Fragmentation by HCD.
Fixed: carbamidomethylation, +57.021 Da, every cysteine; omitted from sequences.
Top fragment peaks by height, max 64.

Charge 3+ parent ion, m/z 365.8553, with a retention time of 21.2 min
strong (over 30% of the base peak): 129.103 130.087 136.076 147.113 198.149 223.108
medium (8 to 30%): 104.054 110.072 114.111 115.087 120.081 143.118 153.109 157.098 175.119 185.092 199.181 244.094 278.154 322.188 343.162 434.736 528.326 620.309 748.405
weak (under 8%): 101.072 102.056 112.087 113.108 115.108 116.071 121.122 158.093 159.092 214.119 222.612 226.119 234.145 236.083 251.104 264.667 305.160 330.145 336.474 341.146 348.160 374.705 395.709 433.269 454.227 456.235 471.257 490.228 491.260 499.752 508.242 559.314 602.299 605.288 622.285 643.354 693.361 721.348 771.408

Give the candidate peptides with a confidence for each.
PSYKENVMK (confidence 0.99)

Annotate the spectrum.
147.113 (y1+), 278.154 (y2+), 491.260 (y4+), 620.309 (y5+), 748.405 (y6+), 374.705 (y6++), 456.235 (y7++), 499.752 (y8++), 185.092 (b2+), 348.160 (b3+), 605.288 (b5+), 129.103 (y1-H2O+), 130.087 (y1-NH3+), 602.299 (y5-H2O+), 330.145 (b3-H2O+), 157.098 (a2+), 343.162 (int(ENV)), 471.257 (int(KENV)), 508.242 (int(SYKE)), 102.056 (imm E), 104.054 (imm M), 136.076 (imm Y)

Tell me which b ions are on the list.
b2, b3 and b5.